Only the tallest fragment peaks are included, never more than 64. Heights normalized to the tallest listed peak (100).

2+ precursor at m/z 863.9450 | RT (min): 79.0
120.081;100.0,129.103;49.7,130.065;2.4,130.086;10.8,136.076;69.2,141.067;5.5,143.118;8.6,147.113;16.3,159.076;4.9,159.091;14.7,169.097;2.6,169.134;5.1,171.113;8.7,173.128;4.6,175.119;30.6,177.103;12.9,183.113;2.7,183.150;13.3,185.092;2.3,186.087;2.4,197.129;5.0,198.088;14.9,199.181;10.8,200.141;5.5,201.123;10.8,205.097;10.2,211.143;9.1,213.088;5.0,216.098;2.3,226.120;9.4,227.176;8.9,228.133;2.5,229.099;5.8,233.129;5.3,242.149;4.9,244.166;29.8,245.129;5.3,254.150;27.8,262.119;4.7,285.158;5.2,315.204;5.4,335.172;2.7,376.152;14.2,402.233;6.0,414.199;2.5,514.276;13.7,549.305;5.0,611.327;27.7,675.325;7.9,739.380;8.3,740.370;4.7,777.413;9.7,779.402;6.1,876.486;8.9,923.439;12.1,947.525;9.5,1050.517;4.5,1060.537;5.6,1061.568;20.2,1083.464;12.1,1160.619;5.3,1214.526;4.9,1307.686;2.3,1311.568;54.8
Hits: {"ASGFGFVNAVEVFSAPK": 0.99}
Formula: C81H119N19O23; Calculated mass: 1725.8726 Da; Explained intensity: 40%; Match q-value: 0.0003; Precursor neutral mass: 1725.875 Da; Residues the ladder does not order: A1-S2, F4-G5, E11-V12
Fragment annotation:
imm. F: 120.08
y1-H2O: 129.10
y1-NH3: 130.09
b2-H2O: 141.07
y1: 147.11
b2: 159.08
b3-H2O: 198.09
b3: 216.10
y2: 244.17
internal GFG: 262.12
internal VNA: 285.16
y3: 315.20
y4: 402.23
internal NAVE: 414.20
y5: 549.31
y7: 777.41
y8: 876.49
y9: 947.53
y10: 1061.57
y11: 1160.62
y12: 1307.69

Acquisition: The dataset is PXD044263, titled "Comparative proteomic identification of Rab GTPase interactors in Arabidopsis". Source organism: Arabidopsis thaliana. Sample conditions: strain: Col-0; material: roots; treatment: naphthyl acetic acid; dose: 5 µM; time: 3 days after treatment (17 days growth); medium: 0.3x Murashige and Skoog, 1% sucrose, liquid; extract: anti-GFP co-immunoprecipitation of crosslinked microsomes. Cleavage enzyme: trypsin. Spectra were acquired on Q Exactive.